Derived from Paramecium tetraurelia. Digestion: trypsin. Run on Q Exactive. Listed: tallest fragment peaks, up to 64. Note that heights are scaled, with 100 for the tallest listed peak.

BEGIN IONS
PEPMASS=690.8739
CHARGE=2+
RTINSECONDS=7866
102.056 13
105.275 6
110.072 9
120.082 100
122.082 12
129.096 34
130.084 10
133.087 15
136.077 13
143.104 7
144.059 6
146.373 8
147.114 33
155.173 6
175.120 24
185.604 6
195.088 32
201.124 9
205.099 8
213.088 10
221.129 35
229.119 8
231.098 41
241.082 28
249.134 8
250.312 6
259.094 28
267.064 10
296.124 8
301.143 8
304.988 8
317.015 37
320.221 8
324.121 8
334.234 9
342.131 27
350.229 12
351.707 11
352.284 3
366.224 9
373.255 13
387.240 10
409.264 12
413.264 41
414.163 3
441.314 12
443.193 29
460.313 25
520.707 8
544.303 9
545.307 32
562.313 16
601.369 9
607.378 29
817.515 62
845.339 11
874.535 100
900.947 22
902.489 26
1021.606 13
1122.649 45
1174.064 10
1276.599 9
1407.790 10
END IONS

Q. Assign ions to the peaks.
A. 147.11 -> y1 +K | 460.31 -> y4 +SLI | 607.38 -> y5 +F | 817.52 -> y7 +PL | 409.26 -> y7^2+ | 874.54 -> y8 +G | 1021.61 -> y9 +F | 1122.65 -> y10 +T | 259.09 -> b2 +EE | 130.08 -> y1-17 | 241.08 -> b2-18 | 342.13 -> b3-18 | 102.06 -> a1 | 231.10 -> a2 | 201.12 -> SL internal | 120.08 -> imm F

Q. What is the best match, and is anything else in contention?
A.
1. EETFGPLFSLIK: 99%

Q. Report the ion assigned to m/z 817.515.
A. The signal at m/z 817.515 corresponds to y7, namely the last 7 residues (PLFSLIK), charge 1+.